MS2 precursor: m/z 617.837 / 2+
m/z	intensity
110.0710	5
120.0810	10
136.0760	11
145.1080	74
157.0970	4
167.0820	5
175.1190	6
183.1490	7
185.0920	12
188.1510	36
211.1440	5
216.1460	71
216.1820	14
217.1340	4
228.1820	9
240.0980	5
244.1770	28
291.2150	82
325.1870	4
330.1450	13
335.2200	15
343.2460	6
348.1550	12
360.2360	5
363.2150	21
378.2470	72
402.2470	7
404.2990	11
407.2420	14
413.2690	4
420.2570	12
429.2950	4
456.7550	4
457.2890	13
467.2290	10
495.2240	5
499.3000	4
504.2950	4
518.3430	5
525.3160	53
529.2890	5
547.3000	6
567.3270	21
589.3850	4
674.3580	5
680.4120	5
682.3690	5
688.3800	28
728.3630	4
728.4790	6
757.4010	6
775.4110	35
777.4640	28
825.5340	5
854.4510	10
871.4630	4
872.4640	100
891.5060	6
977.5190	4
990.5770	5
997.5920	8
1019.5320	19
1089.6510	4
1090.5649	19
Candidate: [+144.1021]-AFPSYFSK[+144.1021] (prob. 99%)
Modified residues: an iTRAQ 4-plex tag on the N-terminus and an iTRAQ 4-plex tag on K8; Matched intensity: 69%; Cleavages seen: 7 of 7; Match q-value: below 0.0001
Annotated peaks:
110.0710	5	?
120.0810	10	immonium F
136.0760	11	immonium Y
145.1080	74	cleaved tag
157.0970	4	internal-PS-28
167.0820	5	internal-PS-18
175.1190	6	?
183.1490	7	?
185.0920	12	internal-PS
188.1510	36	a1
211.1440	5	?
216.1460	71	b1
216.1820	14	?
217.1340	4	?
228.1820	9	?
240.0980	5	?
244.1770	28	?
291.2150	82	y1
325.1870	4	?
330.1450	13	internal-PSY-18
335.2200	15	a2
343.2460	6	?
348.1550	12	internal-PSY
360.2360	5	y2-18
363.2150	21	b2
378.2470	72	y2
402.2470	7	?
404.2990	11	?
407.2420	14	?
413.2690	4	?
420.2570	12	?
429.2950	4	?
456.7550	4	?
457.2890	13	?
467.2290	10	?
495.2240	5	internal-FPSY
499.3000	4	?
504.2950	4	?
518.3430	5	?
525.3160	53	y3
529.2890	5	b4-18
547.3000	6	b4
567.3270	21	?
589.3850	4	?
674.3580	5	?
680.4120	5	?
682.3690	5	?
688.3800	28	y4
728.3630	4	?
728.4790	6	?
757.4010	6	y5-18
775.4110	35	y5
777.4640	28	?
825.5340	5	?
854.4510	10	y6-18
871.4630	4	?
872.4640	100	y6
891.5060	6	?
977.5190	4	?
990.5770	5	?
997.5920	8	?
1019.5320	19	y7
1089.6510	4	?
1090.5649	19	?

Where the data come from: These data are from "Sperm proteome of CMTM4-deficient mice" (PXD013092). The sample was taken from Mus musculus. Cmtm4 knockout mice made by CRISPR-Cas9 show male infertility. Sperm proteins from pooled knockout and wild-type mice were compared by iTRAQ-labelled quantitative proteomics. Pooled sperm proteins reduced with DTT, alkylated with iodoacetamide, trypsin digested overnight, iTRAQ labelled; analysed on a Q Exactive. Sample details: material: sperm; itraq mix: Cmtm4 knockout and wild type. Protease for the digest: trypsin. Mass spectrometer used: Q Exactive.